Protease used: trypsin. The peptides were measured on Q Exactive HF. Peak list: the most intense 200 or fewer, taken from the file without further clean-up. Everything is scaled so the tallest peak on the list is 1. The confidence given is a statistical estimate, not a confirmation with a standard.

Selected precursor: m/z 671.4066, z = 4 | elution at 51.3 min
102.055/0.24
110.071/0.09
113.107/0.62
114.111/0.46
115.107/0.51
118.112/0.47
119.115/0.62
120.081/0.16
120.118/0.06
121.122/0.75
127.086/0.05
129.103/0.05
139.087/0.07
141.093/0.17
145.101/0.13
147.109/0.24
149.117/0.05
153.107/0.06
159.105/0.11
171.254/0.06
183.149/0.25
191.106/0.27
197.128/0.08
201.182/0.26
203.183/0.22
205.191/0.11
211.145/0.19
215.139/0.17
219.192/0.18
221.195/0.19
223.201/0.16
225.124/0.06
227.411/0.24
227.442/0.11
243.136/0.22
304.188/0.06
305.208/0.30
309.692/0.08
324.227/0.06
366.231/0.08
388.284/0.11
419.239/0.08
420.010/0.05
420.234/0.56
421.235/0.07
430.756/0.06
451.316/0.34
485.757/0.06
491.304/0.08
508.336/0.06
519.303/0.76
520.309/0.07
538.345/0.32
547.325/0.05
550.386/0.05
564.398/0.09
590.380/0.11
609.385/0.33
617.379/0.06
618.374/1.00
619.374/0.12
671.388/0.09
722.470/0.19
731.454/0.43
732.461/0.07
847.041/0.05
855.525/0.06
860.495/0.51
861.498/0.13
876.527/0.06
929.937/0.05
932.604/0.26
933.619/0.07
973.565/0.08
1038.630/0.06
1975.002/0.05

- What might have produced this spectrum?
  (itraq8)-DVVIEIEDTK(itraq8)PLLASK(itraq8)
Confidence: secure, 99%

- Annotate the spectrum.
  b3 at 618.37, b2 at 519.30, tag reporter at 121.12, tag reporter at 113.11, tag reporter at 119.12, b1 at 420.23, tag reporter at 115.11, b5 at 860.50, tag reporter at 118.11, tag reporter at 114.11, b4 at 731.45, y1 at 451.32, y3 at 609.39, y2 at 538.35, y6 at 932.60, internal-PL-CO at 183.15, imm. E at 102.06, y4 at 722.47, internal-PL at 211.15, b5 13C at 861.50, b3 13C at 619.37, a3 at 590.38, a2 at 491.30, b6 at 973.57, b4 13C at 732.46, b1 13C at 421.24, b2 13C at 520.31, y10(2+) at 855.53, tag reporter at 120.12, internal-PLL at 324.23